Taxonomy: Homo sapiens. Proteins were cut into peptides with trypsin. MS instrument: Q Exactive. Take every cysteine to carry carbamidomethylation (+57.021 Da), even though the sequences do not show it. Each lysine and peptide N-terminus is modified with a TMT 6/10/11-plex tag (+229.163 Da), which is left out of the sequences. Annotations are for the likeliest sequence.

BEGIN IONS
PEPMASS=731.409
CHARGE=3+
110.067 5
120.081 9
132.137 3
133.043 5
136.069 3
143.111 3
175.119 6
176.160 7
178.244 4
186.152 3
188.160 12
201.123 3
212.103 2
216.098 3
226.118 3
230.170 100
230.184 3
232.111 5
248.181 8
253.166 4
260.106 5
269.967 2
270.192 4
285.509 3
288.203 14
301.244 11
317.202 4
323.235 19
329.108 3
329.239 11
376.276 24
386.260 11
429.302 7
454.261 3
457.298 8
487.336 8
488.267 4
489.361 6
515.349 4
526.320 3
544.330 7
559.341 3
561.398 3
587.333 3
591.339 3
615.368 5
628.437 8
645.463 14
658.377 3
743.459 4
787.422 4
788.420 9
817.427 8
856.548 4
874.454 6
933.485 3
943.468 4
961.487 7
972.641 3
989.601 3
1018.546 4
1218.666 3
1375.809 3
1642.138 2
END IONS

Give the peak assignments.
376.28 -> y1 +K, 645.46 -> y3 +LR, 323.24 -> y3++, 972.64 -> y6 +VLD, 329.24 -> b1 +V, 386.26 -> b2 +G, 457.30 -> b3 +A, 544.33 -> b4 +S, 615.37 -> b5 +A, 817.43 -> b7 +SD, 874.45 -> b8 +G, 961.49 -> b9 +S, 515.35 -> y2-NH3, 628.44 -> y3-NH3, 743.46 -> y4-NH3, 856.55 -> y5-NH3, 526.32 -> b4-H2O, 943.47 -> b9-H2O, 301.24 -> a1, 429.30 -> a3, 933.49 -> a9, 216.10 -> GAS internal, 133.04 -> C(cam) immonium, 230.17 -> tag ion

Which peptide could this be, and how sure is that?
#1 VGASASDGSVCVLDLRK (confidence 0.99)

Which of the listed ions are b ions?
b1, b2, b3, b4, b5, b7, b8 and b9.